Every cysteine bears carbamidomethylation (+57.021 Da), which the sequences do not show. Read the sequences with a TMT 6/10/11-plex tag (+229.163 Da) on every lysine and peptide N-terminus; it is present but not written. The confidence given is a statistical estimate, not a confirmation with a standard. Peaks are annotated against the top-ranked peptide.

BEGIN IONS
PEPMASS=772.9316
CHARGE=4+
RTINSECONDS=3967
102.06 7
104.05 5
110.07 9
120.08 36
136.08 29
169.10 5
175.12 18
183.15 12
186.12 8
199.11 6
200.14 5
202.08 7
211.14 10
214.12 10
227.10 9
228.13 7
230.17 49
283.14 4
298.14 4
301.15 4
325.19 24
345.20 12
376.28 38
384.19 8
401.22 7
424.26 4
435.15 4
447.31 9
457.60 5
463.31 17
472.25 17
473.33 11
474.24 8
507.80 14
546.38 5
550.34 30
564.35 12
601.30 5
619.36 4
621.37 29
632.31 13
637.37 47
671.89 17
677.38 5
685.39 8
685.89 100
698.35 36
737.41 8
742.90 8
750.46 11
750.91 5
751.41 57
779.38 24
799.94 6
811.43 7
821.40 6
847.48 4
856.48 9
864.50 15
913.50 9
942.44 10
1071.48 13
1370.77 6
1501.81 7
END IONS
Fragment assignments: y1 +K at 376.28, y2 +S at 463.31, y3 +S at 550.34, y4 +S at 637.37, y5 +L at 750.46, y6 +N at 864.50, b1 +D at 345.20, b5 2+ at 507.80, b6 2+ +L at 564.35, b7 2+ +N at 621.37, b8 +E at 1370.77, b8 2+ at 685.89, b9 +M at 1501.81, b9 2+ at 751.41, b10 2+ +P at 799.94, b11 2+ +L at 856.48, b12 2+ +N at 913.50, y4-H2O at 619.36, y6-NH3 at 847.48, y12-NH3 2+ at 737.41, b8-NH3 2+ at 677.38, b9-NH3 2+ at 742.90, int(PL-CO) at 183.15, int(NV-CO) at 186.12, int(PT) at 199.11, int(NL-CO) at 200.14, int(SN) at 202.08, int(PL) at 211.14, int(NV) at 214.12, int(NL) at 228.13, int(NVS-H2O) at 283.14, int(NVS) at 301.15, int(PLN) at 325.19, int(PLNV) at 424.26, imm E at 102.06, imm M at 104.05, intact tag at 230.17
Likeliest peptide: DKPTNLNEMPLNVSNVNLSSSK
Probability correct: 99%
Mods: only the fixed ones
Theoretical neutral mass: 3087.6843 Da
Matched intensity: 65%
Backbone bonds with an ion: 15 of 21
Species: Mus musculus
Measured neutral mass: 3087.697 Da
Order not fixed by the main ion series: K2-N5, V13-V16
Looks chimeric with: EDGTFYEFGDDIPEAPER, charge 3, m/z 772.69; its peaks: y1 at 175.12, y3 at 401.22, y4 at 472.25, b2 at 474.24, y5 at 601.30, b4 at 632.31, y6 at 698.35, b5 at 779.38, y7 at 811.43, b6 at 942.44, b7 at 1071.48

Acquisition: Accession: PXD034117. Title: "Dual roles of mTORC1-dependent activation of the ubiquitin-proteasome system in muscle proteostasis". Material from Mus musculus was analysed. Conditions of this sample: material: skeletal muscle. The sample was digested using trypsin. The experiment used Q Exactive HF as its mass spectrometer.